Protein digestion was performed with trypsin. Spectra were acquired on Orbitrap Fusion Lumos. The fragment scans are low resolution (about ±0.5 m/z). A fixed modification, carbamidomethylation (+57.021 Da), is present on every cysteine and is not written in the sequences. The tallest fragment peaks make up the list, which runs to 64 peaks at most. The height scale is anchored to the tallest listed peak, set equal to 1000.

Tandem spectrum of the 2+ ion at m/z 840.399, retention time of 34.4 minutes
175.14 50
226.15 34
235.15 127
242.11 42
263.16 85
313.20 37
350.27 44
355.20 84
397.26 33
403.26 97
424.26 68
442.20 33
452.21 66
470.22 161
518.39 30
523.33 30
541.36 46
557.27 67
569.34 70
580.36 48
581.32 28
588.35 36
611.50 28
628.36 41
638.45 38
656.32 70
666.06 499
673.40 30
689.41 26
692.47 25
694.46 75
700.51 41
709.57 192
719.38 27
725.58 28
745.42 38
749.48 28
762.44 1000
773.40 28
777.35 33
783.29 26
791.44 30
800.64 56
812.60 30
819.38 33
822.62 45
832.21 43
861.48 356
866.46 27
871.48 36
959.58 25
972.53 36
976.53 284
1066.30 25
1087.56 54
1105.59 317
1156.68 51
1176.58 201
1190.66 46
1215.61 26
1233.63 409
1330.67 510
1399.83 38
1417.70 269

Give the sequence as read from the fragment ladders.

The uncharged mass of the precursor at m/z 840.399 (2+) is 1678.783 Da.

Stepping through the y ions from the C-terminus, beginning from water plus a proton (19.018):
y1 175.14: +156.12 = R
y3 403.26: +228.12 = a gap that could be D + L/I, or E + V, or M + P, or N + N
y4 518.39: +115.13 = D
y6 762.44: +244.05 = a gap that could be D + E, or F + P, or L/I + M, or M(+15.99) + P
y7 861.48: +99.04 = V
y8 976.53: +115.05 = D
y9 1105.59: +129.06 = E
y10 1176.58: +70.99 = A
y11 1233.63: +57.05 = G
y12 1330.67: +97.04 = P
y13 1417.70: +87.03 = S
Going from the last y ion to the whole peptide (MH+): 262.09 = a gap that could be D + F, or D + M(+15.99), or M + M, or V + Y

b ions in order from the N-terminus, measured from a proton (1.007):
b2 263.16: +262.15 = a gap that could be D + F, or D + M(+15.99), or M + M, or V + Y
b3 350.27: +87.11 = S
b(n) 819.38: +469.11 = an unassigned stretch

So far the sequence reads <gap 262.15>SPGAEDV<gap 244.05>D<gap 228.12>R, with masses in place of the unread parts.

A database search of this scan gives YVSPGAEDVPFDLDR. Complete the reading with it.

- YV: calculated 262.132, observed 262.15
- PF: calculated 244.121, observed 244.05
- LD: calculated 228.111, observed 228.12
Total: 1678.784 Da calculated, 1678.783 Da from the precursor.

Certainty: 0.99
Peak annotations:
y1: 175.14
a2: 235.15
b2: 263.16
b3: 350.27
y3: 403.26
y4: 518.39
b6-H2O: 557.27
y12(2+): 666.06
y13(2+): 709.57
y6-NH3: 745.42
y6: 762.44
a8: 791.44
b8: 819.38
y7: 861.48
y8-NH3: 959.58
y8: 976.53
y9-H2O: 1087.56
y9: 1105.59
y10: 1176.58
y11-H2O: 1215.61
y11: 1233.63
y12: 1330.67
y13: 1417.70